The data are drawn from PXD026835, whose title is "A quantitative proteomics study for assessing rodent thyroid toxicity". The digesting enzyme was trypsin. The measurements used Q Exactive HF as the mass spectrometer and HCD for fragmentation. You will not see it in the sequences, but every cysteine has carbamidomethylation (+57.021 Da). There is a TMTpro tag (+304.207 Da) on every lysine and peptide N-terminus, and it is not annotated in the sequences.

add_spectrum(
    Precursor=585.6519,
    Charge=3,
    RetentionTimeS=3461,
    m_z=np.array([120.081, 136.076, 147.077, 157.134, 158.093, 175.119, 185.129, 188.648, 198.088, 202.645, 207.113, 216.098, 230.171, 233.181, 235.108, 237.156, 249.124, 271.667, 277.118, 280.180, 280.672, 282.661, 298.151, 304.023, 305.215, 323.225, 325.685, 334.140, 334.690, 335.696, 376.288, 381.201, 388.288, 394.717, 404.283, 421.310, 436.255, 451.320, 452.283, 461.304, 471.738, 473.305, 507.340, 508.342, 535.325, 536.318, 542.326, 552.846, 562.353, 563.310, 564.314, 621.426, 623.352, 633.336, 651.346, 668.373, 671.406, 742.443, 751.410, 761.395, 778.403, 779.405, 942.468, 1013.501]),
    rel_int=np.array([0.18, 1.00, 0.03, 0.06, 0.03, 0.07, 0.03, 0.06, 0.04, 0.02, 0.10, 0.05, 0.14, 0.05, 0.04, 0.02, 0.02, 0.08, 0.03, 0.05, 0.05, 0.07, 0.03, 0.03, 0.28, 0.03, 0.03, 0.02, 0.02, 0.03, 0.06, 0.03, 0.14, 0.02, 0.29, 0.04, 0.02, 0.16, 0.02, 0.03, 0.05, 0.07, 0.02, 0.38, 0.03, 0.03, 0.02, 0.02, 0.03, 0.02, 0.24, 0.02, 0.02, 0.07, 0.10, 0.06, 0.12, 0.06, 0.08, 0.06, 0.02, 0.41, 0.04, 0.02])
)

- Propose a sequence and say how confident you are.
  {"VCSQYAAYGK": "99%"}

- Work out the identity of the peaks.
  136.076 [imm. Y]; 198.088 [int SQ-H2O]; 207.113 [int YA-CO]; 216.098 [int SQ]; 235.108 [int YA]; 305.215 [cleaved tag]; 376.288 [a1]; 404.283 [b1]; 451.320 [y1]; 508.342 [y2]; 536.318 [a2]; 564.314 [b2]; 623.352 [a3]; 633.336 [b3-H2O]; 651.346 [b3]; 671.406 [y3]; 742.443 [y4]; 751.410 [a4]; 761.395 [b4-H2O]; 779.405 [b4]; 942.468 [b5]; 1013.501 [b6]

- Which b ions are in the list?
  b1, b2, b3, b4, b5 and b6.

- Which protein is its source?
  Vitamin D-binding protein (Gc, P04276), residues 219 to 228.

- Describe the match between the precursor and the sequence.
  From the calculated m/z, 585.6512, an error of +1.2 ppm follows.

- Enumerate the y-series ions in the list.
  y1, y2, y3 and y4.